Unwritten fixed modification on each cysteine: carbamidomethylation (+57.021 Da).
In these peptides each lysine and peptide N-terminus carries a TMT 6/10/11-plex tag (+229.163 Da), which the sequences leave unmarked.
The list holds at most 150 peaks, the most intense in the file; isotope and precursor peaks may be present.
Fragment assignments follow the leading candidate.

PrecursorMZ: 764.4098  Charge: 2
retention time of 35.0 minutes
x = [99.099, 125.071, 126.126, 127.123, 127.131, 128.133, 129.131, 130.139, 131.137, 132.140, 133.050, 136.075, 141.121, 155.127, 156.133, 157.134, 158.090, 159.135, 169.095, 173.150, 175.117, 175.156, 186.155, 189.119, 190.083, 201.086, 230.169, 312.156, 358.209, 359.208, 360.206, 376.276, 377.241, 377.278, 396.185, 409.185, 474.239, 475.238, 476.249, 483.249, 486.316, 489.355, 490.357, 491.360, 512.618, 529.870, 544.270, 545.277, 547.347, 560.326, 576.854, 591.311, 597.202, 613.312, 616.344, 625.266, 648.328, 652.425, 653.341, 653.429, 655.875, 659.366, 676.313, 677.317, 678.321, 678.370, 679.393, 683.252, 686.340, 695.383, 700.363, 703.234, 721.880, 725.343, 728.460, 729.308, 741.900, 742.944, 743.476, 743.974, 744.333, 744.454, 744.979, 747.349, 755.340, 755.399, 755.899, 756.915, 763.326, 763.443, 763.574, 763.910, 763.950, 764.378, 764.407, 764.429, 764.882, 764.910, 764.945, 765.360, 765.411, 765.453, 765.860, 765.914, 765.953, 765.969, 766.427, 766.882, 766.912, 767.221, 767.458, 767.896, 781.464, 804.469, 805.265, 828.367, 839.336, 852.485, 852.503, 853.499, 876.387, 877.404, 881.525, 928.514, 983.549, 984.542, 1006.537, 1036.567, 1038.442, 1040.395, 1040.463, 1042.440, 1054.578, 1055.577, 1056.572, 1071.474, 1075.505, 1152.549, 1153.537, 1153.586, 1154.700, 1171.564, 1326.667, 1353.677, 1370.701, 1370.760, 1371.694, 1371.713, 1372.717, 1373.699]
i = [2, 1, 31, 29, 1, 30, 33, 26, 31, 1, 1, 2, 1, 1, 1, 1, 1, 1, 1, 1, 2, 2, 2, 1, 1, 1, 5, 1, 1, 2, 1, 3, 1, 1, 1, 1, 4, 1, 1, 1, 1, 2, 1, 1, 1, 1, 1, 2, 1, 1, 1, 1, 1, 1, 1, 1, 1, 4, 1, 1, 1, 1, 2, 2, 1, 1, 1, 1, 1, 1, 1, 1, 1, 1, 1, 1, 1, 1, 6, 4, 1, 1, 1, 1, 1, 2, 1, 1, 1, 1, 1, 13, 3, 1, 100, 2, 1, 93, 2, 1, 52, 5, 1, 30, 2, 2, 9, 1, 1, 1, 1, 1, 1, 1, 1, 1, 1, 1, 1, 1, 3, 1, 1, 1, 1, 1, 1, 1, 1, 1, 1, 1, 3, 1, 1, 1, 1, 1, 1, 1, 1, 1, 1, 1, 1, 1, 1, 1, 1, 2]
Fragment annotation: 126.126 is tag reporter, 127.123 is tag reporter, 127.131 is tag reporter, 128.133 is tag reporter, 129.131 is tag reporter, 130.139 is tag reporter, 131.137 is tag reporter, 132.140 is tag reporter isotope, 136.075 is immonium Y, 230.169 is intact tag, 359.208 is b1, 376.276 is y1, 377.278 is y1 isotope, 474.239 is b2, 489.355 is y2, 490.357 is y2 isotope, 545.277 is b3, 652.425 is y3, 653.429 is y3 isotope, 676.313 is b4, 747.349 is b5, 755.399 is prec-H2O 2+, 755.899 is prec-H2O 2+ isotope, 764.407 is prec 2+, 764.910 is prec 2+ isotope, 765.411 is prec 2+ 2nd isotope, 765.914 is prec 2+ 3rd isotope, 781.464 is y4, 852.503 is y5, 853.499 is y5 isotope, 876.387 is b6, 983.549 is y6, 1036.567 is y7-H2O, 1054.578 is y7, 1055.577 is y7 isotope, 1056.572 is y7 2nd isotope, 1152.549 is b8
Rank 1: EDAMAEYIK [confident]
Monoisotopic mass: 1526.8056 Da
Share of listed intensity explained: 79%
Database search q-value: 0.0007

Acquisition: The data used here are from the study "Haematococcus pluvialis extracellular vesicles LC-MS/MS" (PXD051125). Enzyme: trypsin.